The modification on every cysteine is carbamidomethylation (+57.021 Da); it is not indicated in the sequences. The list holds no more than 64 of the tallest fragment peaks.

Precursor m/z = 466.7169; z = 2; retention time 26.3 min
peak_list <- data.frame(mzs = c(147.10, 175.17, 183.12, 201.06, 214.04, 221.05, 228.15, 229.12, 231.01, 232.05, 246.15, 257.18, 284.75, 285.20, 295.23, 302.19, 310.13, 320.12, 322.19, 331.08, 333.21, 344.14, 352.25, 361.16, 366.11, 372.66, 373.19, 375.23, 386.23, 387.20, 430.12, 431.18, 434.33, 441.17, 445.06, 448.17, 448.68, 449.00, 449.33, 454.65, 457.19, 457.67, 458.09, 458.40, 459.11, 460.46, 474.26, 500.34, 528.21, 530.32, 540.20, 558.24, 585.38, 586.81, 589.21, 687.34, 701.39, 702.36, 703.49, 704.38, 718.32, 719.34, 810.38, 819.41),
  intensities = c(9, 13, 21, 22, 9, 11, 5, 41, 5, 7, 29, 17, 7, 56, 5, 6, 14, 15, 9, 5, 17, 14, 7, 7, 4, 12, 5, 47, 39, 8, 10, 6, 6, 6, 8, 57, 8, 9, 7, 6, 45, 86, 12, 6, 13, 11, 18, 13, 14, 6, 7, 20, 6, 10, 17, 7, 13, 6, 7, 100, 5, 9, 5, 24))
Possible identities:
  LDDDVEAR (confidence 99%)
Elemental formula: C37H61N11O17 | Precursor mass error: -5.8 ppm | Bond coverage: 7 of 7
Fragment annotation: y6 at 704.38, parent-H2O^2 at 457.67, y3 at 375.23, b2 at 229.12, y2 at 246.15, y7 at 819.41, a2 at 201.06, b5 at 558.24, y4 at 474.26, y5 at 589.21, b3 at 344.14, y1 at 175.17, b4 at 459.11, b5-H2O at 540.20, b4-H2O at 441.17, a5 at 530.32, y2-H2O at 228.15, y5^2 at 295.23

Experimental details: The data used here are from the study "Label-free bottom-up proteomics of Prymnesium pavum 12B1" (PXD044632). Origin (species): Prymnesium parvum. Sample details: strain: 12B1; material: lyophilized cell pellet; extract: tryptic peptides (urea/SDS lysate). Enzymatic digestion was performed using trypsin. Note that the data were acquired on Orbitrap Fusion with CID fragmentation. Expect fragment mass errors of up to 0.5 m/z.